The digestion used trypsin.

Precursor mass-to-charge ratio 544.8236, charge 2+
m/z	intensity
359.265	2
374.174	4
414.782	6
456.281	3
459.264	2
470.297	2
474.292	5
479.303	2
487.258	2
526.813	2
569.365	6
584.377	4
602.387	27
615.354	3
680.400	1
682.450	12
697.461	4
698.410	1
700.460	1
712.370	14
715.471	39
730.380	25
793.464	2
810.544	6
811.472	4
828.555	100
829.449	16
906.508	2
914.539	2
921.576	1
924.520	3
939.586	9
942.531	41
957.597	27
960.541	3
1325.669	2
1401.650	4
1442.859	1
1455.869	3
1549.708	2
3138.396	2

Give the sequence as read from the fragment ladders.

In neutral form, the 2+ precursor at m/z 544.8236 has a mass of 1087.633 Da.

y series | from C-terminus | start H2O + H+ (19.018):
y 359.265: +340.247 = an open gap
y 474.292: +115.027 = D
y 602.387: +128.095 = K
y 715.471: +113.084 = L/I
y 828.555: +113.084 = L/I
y 957.597: +129.042 = E
From the final y ion to the full peptide (MH+): 131.04 = M

b ions, from the N-terminus, starting at a proton (1.007):
b 374.174: +373.167 = an open gap
b 487.258: +113.084 = L/I
b 615.354: +128.096 = K
b 730.380: +115.026 = D
b 829.449: +99.069 = V
b 942.531: +113.082 = L/I
The last b ion falls 128.10 short of MH+ minus water, which corresponds to K

The peptide that matches is MELIKDVIK, with a calculated mass of 1087.631 Da. Note that the steps do not separate L from I.

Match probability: 0.99
Identified fragments: 359.27 (y3), 374.17 (b3), 414.78 (y7++), 456.28 (y4-H2O), 459.26 (a4), 470.30 (y8-H2O++), 474.29 (y4), 479.30 (y8++), 487.26 (b4), 584.38 (y5-H2O), 602.39 (y5), 615.35 (b5), 697.46 (y6-H2O), 712.37 (b6-H2O), 715.47 (y6), 730.38 (b6), 810.54 (y7-H2O), 828.56 (y7), 829.45 (b7), 914.54 (a8), 924.52 (b8-H2O), 939.59 (y8-H2O), 942.53 (b8), 957.60 (y8)